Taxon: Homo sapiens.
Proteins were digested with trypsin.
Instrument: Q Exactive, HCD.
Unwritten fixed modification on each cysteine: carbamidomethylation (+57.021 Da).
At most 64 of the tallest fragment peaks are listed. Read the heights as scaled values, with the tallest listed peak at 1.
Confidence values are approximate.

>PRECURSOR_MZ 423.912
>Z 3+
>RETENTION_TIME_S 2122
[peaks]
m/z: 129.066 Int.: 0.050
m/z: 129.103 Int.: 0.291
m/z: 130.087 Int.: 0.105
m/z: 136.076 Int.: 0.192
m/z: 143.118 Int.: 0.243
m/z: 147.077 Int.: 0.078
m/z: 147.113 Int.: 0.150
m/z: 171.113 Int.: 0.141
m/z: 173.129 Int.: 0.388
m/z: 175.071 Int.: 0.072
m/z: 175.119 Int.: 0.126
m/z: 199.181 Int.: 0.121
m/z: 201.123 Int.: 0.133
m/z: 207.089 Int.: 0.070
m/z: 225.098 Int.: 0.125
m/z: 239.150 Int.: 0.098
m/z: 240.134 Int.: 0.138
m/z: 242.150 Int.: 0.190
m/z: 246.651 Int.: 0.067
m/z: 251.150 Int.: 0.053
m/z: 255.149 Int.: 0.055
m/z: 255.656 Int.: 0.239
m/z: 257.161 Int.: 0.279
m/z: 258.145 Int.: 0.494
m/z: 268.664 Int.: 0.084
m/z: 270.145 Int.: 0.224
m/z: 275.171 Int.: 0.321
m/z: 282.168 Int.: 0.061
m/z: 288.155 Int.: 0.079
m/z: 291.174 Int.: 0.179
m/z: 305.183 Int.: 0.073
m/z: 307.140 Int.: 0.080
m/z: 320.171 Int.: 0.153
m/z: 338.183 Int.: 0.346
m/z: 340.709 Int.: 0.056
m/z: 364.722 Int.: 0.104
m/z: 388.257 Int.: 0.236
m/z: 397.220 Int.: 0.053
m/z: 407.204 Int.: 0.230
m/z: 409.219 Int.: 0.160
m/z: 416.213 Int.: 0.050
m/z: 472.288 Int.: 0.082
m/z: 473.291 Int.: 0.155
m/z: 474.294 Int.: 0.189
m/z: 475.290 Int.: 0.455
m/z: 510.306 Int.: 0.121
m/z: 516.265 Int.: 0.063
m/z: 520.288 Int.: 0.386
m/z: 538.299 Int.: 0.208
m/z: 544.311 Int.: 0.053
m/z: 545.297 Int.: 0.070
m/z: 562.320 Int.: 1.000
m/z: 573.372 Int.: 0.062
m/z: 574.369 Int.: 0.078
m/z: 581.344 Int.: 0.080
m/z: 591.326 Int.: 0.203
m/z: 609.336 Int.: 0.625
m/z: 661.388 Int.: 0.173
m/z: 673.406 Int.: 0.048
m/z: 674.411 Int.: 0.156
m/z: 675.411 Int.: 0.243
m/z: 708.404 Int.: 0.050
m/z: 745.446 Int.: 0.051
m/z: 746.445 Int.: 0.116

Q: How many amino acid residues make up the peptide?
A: 12 residues long.

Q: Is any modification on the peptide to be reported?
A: Nope.

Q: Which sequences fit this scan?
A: SLHSIAVSSIQK
Chance of being right: 99%

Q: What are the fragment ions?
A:
mz,ion
147.113,y1
275.171,y2
388.257,y3
475.290,y4
562.320,y5
661.388,y6
201.123,b2
338.183,b3
538.299,b5
609.336,b6
708.404,b7
129.103,y1-18
130.087,y1-17
257.161,y2-18
258.145,y2-17
544.311,y5-18
545.297,y5-17
320.171,b3-18
407.204,b4-18
520.288,b5-18
591.326,b6-18
173.129,a2
510.306,a5
581.344,a6
143.118,internal AV-28
147.077,internal SS-28
171.113,internal AV
175.071,internal SS
207.089,internal HS-18
225.098,internal HS
242.150,internal IQ
251.150,internal LH
270.145,internal SSI-18
288.155,internal SSI
409.219,internal HSIA
416.213,internal SSIQ